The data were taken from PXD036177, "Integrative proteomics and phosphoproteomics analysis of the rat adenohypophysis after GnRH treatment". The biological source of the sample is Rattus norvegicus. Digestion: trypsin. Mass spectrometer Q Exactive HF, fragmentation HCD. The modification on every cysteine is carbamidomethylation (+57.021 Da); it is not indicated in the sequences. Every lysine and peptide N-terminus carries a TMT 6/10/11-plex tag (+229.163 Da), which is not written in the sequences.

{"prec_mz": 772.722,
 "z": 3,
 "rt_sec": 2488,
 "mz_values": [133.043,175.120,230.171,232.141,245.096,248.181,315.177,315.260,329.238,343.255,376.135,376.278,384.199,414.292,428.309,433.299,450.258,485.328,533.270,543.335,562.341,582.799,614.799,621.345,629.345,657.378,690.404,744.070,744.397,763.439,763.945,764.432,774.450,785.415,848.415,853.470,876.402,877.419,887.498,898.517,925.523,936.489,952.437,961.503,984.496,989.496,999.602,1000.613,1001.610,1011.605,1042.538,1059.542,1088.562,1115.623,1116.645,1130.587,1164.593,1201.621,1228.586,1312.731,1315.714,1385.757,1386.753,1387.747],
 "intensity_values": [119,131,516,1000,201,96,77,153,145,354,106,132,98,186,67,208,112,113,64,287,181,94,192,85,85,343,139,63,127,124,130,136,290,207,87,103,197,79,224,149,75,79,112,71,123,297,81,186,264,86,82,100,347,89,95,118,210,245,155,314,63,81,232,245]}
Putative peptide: VDGQSCLVPM[Oxidation]MYQEGK
Probability: 80%
Could also be: VDGQSCLVPMM[Oxidation]YQEGK (confidence 20%)
Positional isomers that this scan does not fully resolve.
Fragment ions (first sequence): 376.28 -> y1, 433.30 -> y2, 562.34 -> y3, 690.40 -> y4, 853.47 -> y5, 984.50 -> y6, 1228.59 -> y8, 614.80 -> y8^2, 329.24 -> b1, 629.35 -> b4, 876.40 -> b6, 989.50 -> b7, 1088.56 -> b8, 1164.59 -> y8-CH4SO, 582.80 -> y8-CH4SO^2, 848.42 -> a6, 961.50 -> a7, 376.14 -> internal PM[Oxidation]M, 133.04 -> imm C(cam), 230.17 -> cleaved tag